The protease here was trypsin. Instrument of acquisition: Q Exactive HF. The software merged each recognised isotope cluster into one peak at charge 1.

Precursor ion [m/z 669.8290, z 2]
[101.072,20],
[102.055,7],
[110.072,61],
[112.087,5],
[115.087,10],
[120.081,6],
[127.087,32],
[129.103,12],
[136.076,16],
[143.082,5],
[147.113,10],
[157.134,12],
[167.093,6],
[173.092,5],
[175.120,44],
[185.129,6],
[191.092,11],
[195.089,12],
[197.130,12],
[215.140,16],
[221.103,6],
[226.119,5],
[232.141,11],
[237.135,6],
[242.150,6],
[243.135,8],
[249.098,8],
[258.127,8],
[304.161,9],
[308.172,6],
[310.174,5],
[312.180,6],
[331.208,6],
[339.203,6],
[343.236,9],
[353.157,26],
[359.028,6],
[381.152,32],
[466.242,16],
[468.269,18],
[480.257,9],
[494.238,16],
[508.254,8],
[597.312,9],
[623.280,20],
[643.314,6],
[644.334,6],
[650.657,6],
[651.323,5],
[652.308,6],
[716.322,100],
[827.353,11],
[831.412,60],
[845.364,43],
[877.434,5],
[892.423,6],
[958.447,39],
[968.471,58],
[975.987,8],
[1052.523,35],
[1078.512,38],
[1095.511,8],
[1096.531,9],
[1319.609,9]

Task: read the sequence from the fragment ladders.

Precursor (2+) at m/z 669.8290: neutral mass 1337.643 Da.

For the y series, read from the C-terminus and start from water plus a proton (19.018):
y1 175.120: +156.102 = R
y2 232.141: +57.021 = G
y3 331.208: +99.067 = V
y4 468.269: +137.061 = H
y5 597.312: +129.043 = E
y7 831.412: +234.100 = a gap that could be A + Y, or F + S, or H + P
y8 968.471: +137.059 = H
y9 1096.531: +128.060 = Q
Between the last y ion and the whole peptide (MH+): 242.12 = a gap that could be E + L/I, or K + N, or N + Q

b ladder as read from the N-terminus, with a proton (1.007) as the base:
b2 243.135: +242.128 = a gap that could be E + L/I, or K + N
b4 508.254: +265.119 = a gap that could be H + Q

Reading, N- to C-terminus: <242.128>QH<234.100>EHVGR (unresolved stretches are given as masses).

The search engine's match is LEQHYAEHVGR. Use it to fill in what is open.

The gap of 242.128 is LE, calculated 242.127.
The gap of 234.100 is YA, calculated 234.100.
Whole peptide: calculated 1337.648 Da, measured 1337.643.

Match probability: 0.99
Identified fragments: 101.072: imm Q; 102.055: imm E; 110.072: imm H; 112.087: imm R-NH3; 136.076: imm Y; 175.120: y1; 215.140: a2; 232.141: y2; 243.135: b2; 331.208: y3; 468.269: y4; 480.257: a4; 508.254: b4; 597.312: y5; 651.323: y6-NH3; 831.412: y7; 968.471: y8; 1078.512: y9-H2O; 1096.531: y9